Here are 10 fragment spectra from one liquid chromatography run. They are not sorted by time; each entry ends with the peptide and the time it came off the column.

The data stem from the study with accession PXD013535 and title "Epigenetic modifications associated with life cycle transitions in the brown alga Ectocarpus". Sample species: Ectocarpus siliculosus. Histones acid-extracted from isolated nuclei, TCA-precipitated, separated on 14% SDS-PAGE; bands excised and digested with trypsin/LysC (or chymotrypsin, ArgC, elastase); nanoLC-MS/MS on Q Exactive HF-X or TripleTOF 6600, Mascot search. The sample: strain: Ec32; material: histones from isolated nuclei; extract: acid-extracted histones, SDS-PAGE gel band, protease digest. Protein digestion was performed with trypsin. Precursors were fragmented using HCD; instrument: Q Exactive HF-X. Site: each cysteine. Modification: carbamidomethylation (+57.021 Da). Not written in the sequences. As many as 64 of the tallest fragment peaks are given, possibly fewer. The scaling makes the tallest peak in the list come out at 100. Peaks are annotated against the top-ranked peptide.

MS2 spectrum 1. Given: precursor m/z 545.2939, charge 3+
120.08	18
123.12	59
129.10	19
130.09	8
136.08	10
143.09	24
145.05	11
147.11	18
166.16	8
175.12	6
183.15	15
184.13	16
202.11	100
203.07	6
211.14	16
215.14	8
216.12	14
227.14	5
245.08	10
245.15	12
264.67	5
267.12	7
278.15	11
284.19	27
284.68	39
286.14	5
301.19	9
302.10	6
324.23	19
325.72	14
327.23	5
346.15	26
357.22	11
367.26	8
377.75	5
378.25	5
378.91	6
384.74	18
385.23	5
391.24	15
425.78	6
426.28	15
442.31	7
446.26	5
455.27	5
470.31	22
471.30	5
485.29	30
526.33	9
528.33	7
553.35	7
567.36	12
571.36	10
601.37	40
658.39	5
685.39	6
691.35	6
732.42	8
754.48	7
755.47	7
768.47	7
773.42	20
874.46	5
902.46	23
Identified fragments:
  147.11 y1+ +K
  278.15 y2+ +M
  391.24 y3+ +L
  601.37 y5+ +PI
  301.19 y5++
  732.42 y6+ +M
  357.22 b3+ +RVT
  470.31 b4+ +I
  571.36 b5+ +T
  658.39 b6+ +S
  773.42 b7+ +D
  902.46 b8+ +E
  129.10 y1-H2O+
  130.09 y1-NH3+
  120.08 b2-NH3++
  553.35 b5-H2O+
  442.31 a4+
  874.46 a8+
  324.23 int PIL
  455.27 int MPIL
Top hit: RVTITSDEMPILMK
Confidence: 99%
Recorded at 60.4 min

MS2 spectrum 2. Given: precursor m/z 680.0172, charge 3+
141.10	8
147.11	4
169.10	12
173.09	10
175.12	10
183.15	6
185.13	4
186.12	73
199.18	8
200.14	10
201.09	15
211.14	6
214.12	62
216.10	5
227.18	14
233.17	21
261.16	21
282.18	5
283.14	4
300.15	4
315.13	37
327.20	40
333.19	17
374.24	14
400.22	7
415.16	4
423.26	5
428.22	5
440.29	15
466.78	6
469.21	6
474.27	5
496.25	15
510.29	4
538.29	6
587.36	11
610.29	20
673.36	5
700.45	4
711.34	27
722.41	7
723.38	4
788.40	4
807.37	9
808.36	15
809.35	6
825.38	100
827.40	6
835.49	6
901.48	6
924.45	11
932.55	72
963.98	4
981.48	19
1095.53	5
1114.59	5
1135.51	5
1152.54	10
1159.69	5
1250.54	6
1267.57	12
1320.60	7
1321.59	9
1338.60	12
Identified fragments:
  175.12 y1+ +R
  333.19 y3+ +GT
  496.25 y4+ +Y
  610.29 y5+ +N
  711.34 y6+ +T
  825.38 y7+ +N
  924.45 y8+ +V
  981.48 y9+ +G
  1095.53 y10+ +N
  1152.54 y11+ +G
  1267.57 y12+ +D
  1338.60 y13+ +A
  214.12 b2+ +NV
  327.20 b3+ +I
  440.29 b4+ +L
  587.36 b5+ +F
  1114.59 b11+
  807.37 y7-H2O+
  808.36 y7-NH3+
  1135.51 y11-NH3+
  1250.54 y12-NH3+
  1320.60 y13-H2O+
  1321.59 y13-NH3+
  423.26 b4-NH3+
  186.12 a2+
  185.13 int IA
  199.18 int IL-CO
  216.10 int NT
  227.18 int IL
  233.17 int LF-CO
  261.16 int LF
  300.15 int IAD
  374.24 int ILF
Top hit: NVILFIADGNGVNTNYGTR
Confidence: 99%
Looks chimeric with: AENLPLAIDYLK, charge 2, m/z 680.38; its peaks: y1+ 147.11, b2+ 201.09, b3+ 315.13, b4+ 428.22, y4+ 538.29, y7+ 835.49, y8+ 932.55
Recorded at 76.8 min

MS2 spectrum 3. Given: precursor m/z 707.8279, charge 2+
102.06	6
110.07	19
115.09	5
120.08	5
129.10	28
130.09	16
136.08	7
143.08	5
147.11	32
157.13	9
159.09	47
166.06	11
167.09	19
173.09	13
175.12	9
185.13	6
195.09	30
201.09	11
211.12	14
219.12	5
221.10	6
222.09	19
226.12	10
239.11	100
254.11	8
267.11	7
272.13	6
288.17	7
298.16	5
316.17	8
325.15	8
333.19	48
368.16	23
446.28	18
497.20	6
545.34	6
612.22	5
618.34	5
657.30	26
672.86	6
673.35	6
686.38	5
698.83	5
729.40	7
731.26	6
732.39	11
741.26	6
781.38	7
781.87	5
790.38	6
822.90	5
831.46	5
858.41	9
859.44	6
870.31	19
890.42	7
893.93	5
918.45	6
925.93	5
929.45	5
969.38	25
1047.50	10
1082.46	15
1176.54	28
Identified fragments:
  147.11 y1+ +K
  333.19 y2+ +W
  446.28 y3+ +L
  545.34 y4+ +V
  918.45 y7+ +DEE
  1047.50 y8+ +E
  1176.54 y9+ +E
  657.30 y10++ +H
  239.11 b2+ +TH
  368.16 b3+ +E
  497.20 b4+ +E
  612.22 b5+ +D
  741.26 b6+ +E
  870.31 b7+ +E
  969.38 b8+ +V
  1082.46 b9+ +L
  129.10 y1-H2O+
  130.09 y1-NH3+
  316.17 y2-NH3+
  221.10 b2-H2O+
  211.12 a2+
  698.83 p-H2O++
  267.11 int HE
  102.06 Imm-E
  110.07 Imm-H
  159.09 Imm-W
Top hit: THEEDEEVLWK
Confidence: 99%
Recorded at 41.6 min

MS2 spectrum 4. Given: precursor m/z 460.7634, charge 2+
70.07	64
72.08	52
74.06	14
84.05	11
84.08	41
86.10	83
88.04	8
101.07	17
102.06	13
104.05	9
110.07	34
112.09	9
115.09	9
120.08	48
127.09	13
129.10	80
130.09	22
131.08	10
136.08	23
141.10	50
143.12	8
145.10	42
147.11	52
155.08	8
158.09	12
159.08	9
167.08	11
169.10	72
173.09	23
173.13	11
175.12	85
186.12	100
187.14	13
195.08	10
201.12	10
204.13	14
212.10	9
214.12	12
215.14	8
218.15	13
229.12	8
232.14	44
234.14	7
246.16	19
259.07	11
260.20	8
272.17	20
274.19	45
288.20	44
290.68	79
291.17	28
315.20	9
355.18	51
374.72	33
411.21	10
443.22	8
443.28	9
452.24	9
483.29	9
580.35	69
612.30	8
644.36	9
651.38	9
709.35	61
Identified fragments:
  147.11 y1+ +K
  218.15 y2+ +A
  315.20 y3+ +P
  483.29 y5+ +PA
  580.35 y6+ +P
  290.68 y6++
  651.38 y7+ +A
  374.72 y8++ +P
  173.09 b2+ +TA
  129.10 y1-H2O+
  130.09 y1-NH3+
  201.12 y2-NH3+
  155.08 b2-H2O+
  74.06 a1+
  145.10 a2+
  70.07 Imm-P
  84.08 Imm-K-NH3
Top hit: TAPAPPAPAK
Confidence: 99%
Recorded at 25.8 min

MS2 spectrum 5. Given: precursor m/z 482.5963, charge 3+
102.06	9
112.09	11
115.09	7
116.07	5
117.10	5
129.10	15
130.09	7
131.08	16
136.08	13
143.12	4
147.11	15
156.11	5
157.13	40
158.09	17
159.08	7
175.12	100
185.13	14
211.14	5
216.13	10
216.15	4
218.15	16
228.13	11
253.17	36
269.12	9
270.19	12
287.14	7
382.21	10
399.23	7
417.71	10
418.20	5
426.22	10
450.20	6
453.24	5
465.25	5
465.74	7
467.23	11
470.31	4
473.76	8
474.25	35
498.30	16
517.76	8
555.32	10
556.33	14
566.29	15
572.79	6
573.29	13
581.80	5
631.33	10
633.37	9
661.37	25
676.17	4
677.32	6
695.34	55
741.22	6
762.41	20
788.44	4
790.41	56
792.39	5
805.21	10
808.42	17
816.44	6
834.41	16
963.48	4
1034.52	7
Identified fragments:
  147.11 y1+ +K
  218.15 y2+ +A
  963.48 y8+
  1034.52 y9+ +A
  517.76 y9++
  581.80 y10++ +Q
  631.33 y11++ +V
  185.13 b2+ +AI
  129.10 y1-H2O+
  130.09 y1-NH3+
  572.79 y10-H2O++
  573.29 y10-NH3++
  157.13 a2+
  136.08 Imm-Y
Top hit: AIVQATTHYKDAK
Confidence: 99%
Recorded at 23.6 min

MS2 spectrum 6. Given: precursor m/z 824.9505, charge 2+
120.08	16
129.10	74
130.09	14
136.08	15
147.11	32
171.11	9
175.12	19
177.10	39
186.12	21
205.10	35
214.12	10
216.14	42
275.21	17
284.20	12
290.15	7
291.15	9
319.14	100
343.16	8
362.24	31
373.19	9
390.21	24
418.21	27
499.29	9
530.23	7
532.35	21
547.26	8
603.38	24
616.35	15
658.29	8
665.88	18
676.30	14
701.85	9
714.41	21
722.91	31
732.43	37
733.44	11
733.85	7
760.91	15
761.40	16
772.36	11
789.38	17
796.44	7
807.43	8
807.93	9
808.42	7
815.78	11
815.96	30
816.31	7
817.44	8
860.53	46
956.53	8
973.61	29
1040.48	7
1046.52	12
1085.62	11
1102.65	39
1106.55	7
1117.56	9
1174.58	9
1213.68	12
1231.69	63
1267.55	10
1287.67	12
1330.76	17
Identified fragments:
  147.11 y1+ +K
  275.21 y2+ +K
  362.24 y3+ +S
  532.35 y5+ +GI
  603.38 y6+ +A
  732.43 y7+ +E
  860.53 y8+ +K
  973.61 y9+ +L
  1102.65 y10+ +E
  1231.69 y11+ +E
  616.35 y11++
  1330.76 y12+ +V
  665.88 y12++
  722.91 y13++ +N
  796.44 y14++ +F
  205.10 b2+ +GF
  319.14 b3+ +N
  418.21 b4+ +V
  547.26 b5+ +E
  676.30 b6+ +E
  789.38 b7+ +L
  1046.52 b9+ +KE
  1117.56 b10+ +A
  1174.58 b11+ +G
  1287.67 b12+ +I
  129.10 y1-H2O+
  130.09 y1-NH3+
  1085.62 y10-NH3+
  1213.68 y11-H2O+
  530.23 b5-NH3+
  177.10 a2+
  291.15 a3+
  390.21 a4+
  171.11 int GI
  186.12 int NV-CO
  214.12 int NV
  216.14 int SK
  343.16 int NVE
  120.08 Imm-F
Top hit: GFNVEELKEAGISKK
Confidence: 99%
Recorded at 45.4 min

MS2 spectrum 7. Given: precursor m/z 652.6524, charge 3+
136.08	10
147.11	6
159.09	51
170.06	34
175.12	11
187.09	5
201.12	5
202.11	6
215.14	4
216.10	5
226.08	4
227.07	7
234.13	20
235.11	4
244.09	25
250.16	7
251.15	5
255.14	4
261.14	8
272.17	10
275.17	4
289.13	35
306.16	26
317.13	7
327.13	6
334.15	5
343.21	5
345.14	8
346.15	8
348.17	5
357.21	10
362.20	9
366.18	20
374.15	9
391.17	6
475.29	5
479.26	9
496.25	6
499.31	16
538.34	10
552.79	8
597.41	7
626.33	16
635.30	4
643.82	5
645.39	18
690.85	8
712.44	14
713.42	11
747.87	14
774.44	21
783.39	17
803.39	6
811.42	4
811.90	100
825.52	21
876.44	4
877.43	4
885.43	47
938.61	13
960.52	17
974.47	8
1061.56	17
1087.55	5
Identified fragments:
  175.12 y1+ +R
  272.17 y2+ +P
  343.21 y3+ +A
  499.31 y4+ +R
  250.16 y4++
  357.21 y6++ +VD
  496.25 y8++ +YD
  552.79 y9++ +I
  626.33 y10++ +F
  690.85 y11++ +E
  747.87 y12++ +N
  783.39 y13++ +A
  811.90 y14++ +G
  885.43 y15++ +F
  334.15 b2+ +WF
  255.14 y2-NH3+
  974.47 y8-NH3+
  1087.55 y9-NH3+
  803.39 y14-NH3++
  306.16 a2+
  136.08 Imm-Y
  159.09 Imm-W
Top hit: WFGANEFIYDVDRAPR
Confidence: 99%
Looks chimeric with: DQTWEGLLSGAK, charge 2, m/z 652.83; its peaks: y1+ 147.11, b2+ 244.09, y3+ 275.17, b3+ 345.14, y4+ 362.20, y5+ 475.29, y7+ 645.39, y8+ 774.44, y9+ 960.52, y10+ 1061.56
Recorded at 74.2 min

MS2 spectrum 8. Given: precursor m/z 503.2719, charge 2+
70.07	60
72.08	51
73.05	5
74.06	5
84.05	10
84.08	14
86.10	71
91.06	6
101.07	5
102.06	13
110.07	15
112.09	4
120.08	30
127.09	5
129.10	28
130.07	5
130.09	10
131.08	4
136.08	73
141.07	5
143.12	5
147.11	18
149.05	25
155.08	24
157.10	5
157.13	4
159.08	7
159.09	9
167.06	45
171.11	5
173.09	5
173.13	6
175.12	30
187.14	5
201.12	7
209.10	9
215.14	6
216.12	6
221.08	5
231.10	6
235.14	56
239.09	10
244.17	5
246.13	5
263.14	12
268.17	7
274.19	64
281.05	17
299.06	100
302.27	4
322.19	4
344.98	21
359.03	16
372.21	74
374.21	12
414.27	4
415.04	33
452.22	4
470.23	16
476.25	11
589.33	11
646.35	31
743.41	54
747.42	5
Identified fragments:
  175.12 y1+ +R
  274.19 y2+ +V
  476.25 y4+ +SD
  589.33 y5+ +L
  646.35 y6+ +G
  743.41 y7+ +P
  372.21 y7++
  263.14 b2+ +VY
  235.14 a2+
  127.09 int PG-CO
  143.12 int GL-CO
  155.08 int PG
  171.11 int GL
  173.13 int LS-CO
  201.12 int LS
  268.17 int PGL
  470.23 int PGLSD
  70.07 Imm-P
  72.08 Imm-V
  86.10 Imm-L/I
  112.09 Imm-R-NH3
  136.08 Imm-Y
Top hit: VYPGLSDVR
Confidence: 99%
Recorded at 45.4 min

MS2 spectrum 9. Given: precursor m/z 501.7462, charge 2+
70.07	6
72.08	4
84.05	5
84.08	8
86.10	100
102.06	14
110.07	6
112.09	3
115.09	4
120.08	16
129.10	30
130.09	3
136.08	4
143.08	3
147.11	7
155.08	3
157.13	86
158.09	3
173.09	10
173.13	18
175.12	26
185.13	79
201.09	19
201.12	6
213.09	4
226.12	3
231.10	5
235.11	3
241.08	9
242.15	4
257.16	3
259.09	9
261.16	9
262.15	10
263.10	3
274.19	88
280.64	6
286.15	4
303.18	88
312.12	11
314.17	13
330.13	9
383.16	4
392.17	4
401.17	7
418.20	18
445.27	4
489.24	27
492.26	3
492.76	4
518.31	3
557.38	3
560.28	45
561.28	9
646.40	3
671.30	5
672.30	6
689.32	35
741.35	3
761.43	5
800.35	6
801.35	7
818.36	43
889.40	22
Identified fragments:
  175.12 y1+ +R
  303.18 y2+ +Q
  418.20 y3+ +D
  489.24 y4+ +A
  560.28 y5+ +A
  280.64 y5++
  689.32 y6+ +E
  818.36 y7+ +E
  889.40 y8+ +A
  185.13 b2+ +LA
  314.17 b3+ +E
  158.09 y1-NH3+
  286.15 y2-NH3+
  401.17 y3-NH3+
  671.30 y6-H2O+
  800.35 y7-H2O+
  157.13 a2+
  115.09 int AA-CO
  143.08 int AA
  173.09 int AE-CO
  201.09 int AE
  231.10 int EE-CO
  241.08 int EE-H2O
  259.09 int EE
  312.12 int AEE-H2O
  330.13 int AEE
  84.05 Imm-E-H2O
  86.10 Imm-L/I
  102.06 Imm-E
  112.09 Imm-R-NH3
Top hit: LAEEAADQR
Confidence: 99%
Recorded at 21.9 min

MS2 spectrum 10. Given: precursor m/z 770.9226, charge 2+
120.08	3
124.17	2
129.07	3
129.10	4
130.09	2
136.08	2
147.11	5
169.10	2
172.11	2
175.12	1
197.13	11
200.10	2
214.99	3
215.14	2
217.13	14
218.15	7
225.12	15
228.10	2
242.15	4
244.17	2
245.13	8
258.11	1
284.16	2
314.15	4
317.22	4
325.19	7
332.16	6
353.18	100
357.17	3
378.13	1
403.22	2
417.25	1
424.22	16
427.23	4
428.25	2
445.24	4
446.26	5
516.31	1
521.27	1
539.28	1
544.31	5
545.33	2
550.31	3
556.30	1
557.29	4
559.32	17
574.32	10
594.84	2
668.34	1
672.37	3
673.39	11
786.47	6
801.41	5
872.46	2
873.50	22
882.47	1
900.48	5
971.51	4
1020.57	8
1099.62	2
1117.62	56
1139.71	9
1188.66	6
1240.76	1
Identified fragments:
  147.11 y1+ +K
  218.15 y2+ +A
  317.22 y3+ +V
  446.26 y4+ +E
  574.32 y5+ +Q
  673.39 y6+ +V
  786.47 y7+ +L
  873.50 y8+ +S
  1020.57 y9+ +F
  1117.62 y10+ +P
  559.32 y10++
  1188.66 y11+ +A
  594.84 y11++
  225.12 b2+ +(pyro)-QI
  353.18 b3+ +Q
  424.22 b4+ +A
  521.27 b5+ +P
  668.34 b6+ +F
  129.10 y1-H2O+
  130.09 y1-NH3+
  428.25 y4-H2O+
  557.29 y5-NH3+
  1099.62 y10-H2O+
  550.31 y10-H2O++
  197.13 a2+
  325.19 a3+
  169.10 int AP
  172.11 int QA-CO
  200.10 int QA
  217.13 int PF-CO
  242.15 int IQ
  245.13 int PF
  258.11 int QE
  314.15 int PFS-H2O
  332.16 int PFS
  357.17 int VQE
  445.24 int PFSL
  544.31 int PFSLV
  672.37 int PFSLVQ
  120.08 Imm-F
Top hit: (pyro)-QIQAPFSLVQEVAK
Confidence: 99%
Recorded at 100.3 min